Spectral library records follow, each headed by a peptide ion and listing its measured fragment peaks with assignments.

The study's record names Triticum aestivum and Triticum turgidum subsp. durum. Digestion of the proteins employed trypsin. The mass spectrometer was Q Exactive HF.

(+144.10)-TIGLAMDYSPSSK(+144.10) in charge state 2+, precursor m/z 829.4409
pic 110.071 intensité 12; pic 136.075 intensité 15 imm(Y); pic 145.109 intensité 31 tag ion; pic 208.334 intensité 8;
pic 218.162 intensité 17 a1; pic 233.221 intensité 84; pic 246.156 intensité 29 b1; pic 287.487 intensité 8;
pic 291.216 intensité 18 y1; pic 378.244 intensité 14 y2; pic 416.260 intensité 34 b3; pic 501.348 intensité 14 a4;
pic 529.347 intensité 20 b4; pic 562.331 intensité 69 y4; pic 600.375 intensité 25 b5; pic 649.359 intensité 24 y5;
pic 710.895 intensité 11; pic 812.417 intensité 22 y6; pic 927.443 intensité 20 y7; pic 1058.478 intensité 23 y8;
pic 1129.530 intensité 23 y9; pic 1299.635 intensité 28 y11; pic 1513.724 intensité 19; pic 1514.746 intensité 18;
pic 1657.852 intensité 100 parent
Certainty: firm